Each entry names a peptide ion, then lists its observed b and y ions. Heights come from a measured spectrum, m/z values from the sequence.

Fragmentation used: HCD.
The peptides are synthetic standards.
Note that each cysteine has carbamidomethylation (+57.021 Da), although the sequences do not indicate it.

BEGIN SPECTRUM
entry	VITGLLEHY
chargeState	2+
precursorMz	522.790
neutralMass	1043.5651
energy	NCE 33
832.420 <1.000> [y7]
319.140 <0.580> [y2]
213.160 <0.310> [b2]
731.372 <0.200> [y6]
448.183 <0.170> [y3]
561.267 <0.160> [y4]
182.081 <0.120> [y1]
945.504 <0.090> [y8]
674.351 <0.080> [y5]
314.207 <0.040> [b3]
416.714 <0.020> [y7(2+)]
863.499 <0.020> [b8]
371.229 <0.010> [b4]
END SPECTRUM

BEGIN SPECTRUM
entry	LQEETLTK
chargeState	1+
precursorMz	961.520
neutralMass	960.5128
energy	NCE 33
242.150 <1.000> [b2]
462.292 <0.960> [y4]
248.160 <0.630> [y2]
720.377 <0.610> [y6]
361.245 <0.590> [y3]
371.193 <0.530> [b3]
601.283 <0.510> [b5]
591.335 <0.490> [y5]
500.235 <0.320> [b4]
714.367 <0.240> [b6]
147.113 <0.170> [y1]
848.436 <0.170> [y7]
815.415 <0.140> [b7]
END SPECTRUM

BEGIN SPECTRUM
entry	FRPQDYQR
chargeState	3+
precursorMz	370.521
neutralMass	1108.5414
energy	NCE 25
304.177 <1.000> [b2]
303.178 <0.985> [y2]
466.241 <0.957> [y3]
581.268 <0.768> [y4]
481.744 <0.551> [y7(2+)]
403.693 <0.522> [y6(2+)]
644.315 <0.507> [b5]
175.119 <0.304> [y1]
404.193 <0.261> [b6(2+)]
709.326 <0.203> [y5]
529.288 <0.174> [b4]
233.624 <0.130> [y3(2+)]
322.661 <0.116> [b5(2+)]
401.230 <0.058> [b3]
265.148 <0.029> [b4(2+)]
807.378 <0.029> [b6]
152.592 <0.014> [b2(2+)]
806.379 <0.014> [y6]
END SPECTRUM

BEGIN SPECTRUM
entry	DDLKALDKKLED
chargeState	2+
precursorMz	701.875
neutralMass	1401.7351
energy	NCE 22
635.356 <1.000> [b11(2+)]
644.361 <0.950> [y11(2+)]
586.848 <0.830> [y10(2+)]
632.361 <0.280> [y5]
570.835 <0.260> [b10(2+)]
771.388 <0.220> [b7]
931.509 <0.180> [y8]
530.306 <0.130> [y9(2+)]
860.472 <0.090> [y7]
1027.578 <0.090> [b9]
543.277 <0.080> [b5]
747.388 <0.080> [y6]
376.171 <0.070> [y3]
656.361 <0.070> [b6]
899.483 <0.070> [b8]
514.293 <0.060> [b9(2+)]
1140.662 <0.060> [b10]
263.087 <0.050> [y2]
344.145 <0.050> [b3]
472.240 <0.050> [b4]
504.266 <0.050> [y4]
1059.604 <0.030> [y9]
231.061 <0.020> [b2]
END SPECTRUM

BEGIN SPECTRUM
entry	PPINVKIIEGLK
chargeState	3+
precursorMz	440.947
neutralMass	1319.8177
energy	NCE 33
612.390 <1.000> [y11(2+)]
559.345 <0.810> [y5]
672.429 <0.780> [y6]
422.240 <0.640> [b4]
147.113 <0.530> [y1]
317.218 <0.490> [y3]
446.261 <0.490> [y4]
521.308 <0.450> [b5]
649.403 <0.420> [b6]
800.524 <0.390> [y7]
1013.635 <0.350> [y9]
507.321 <0.300> [y9(2+)]
563.863 <0.230> [y10(2+)]
899.592 <0.150> [y8]
381.747 <0.140> [b7(2+)]
308.197 <0.120> [b3]
260.197 <0.110> [y2]
762.487 <0.070> [b7]
400.766 <0.060> [y7(2+)]
1126.719 <0.060> [y10]
438.289 <0.050> [b8(2+)]
531.321 <0.050> [b10(2+)]
195.113 <0.040> [b2]
336.718 <0.030> [y6(2+)]
450.300 <0.020> [y8(2+)]
1061.635 <0.020> [b10]
280.176 <0.010> [y5(2+)]
587.863 <0.010> [b11(2+)]
875.571 <0.010> [b8]
END SPECTRUM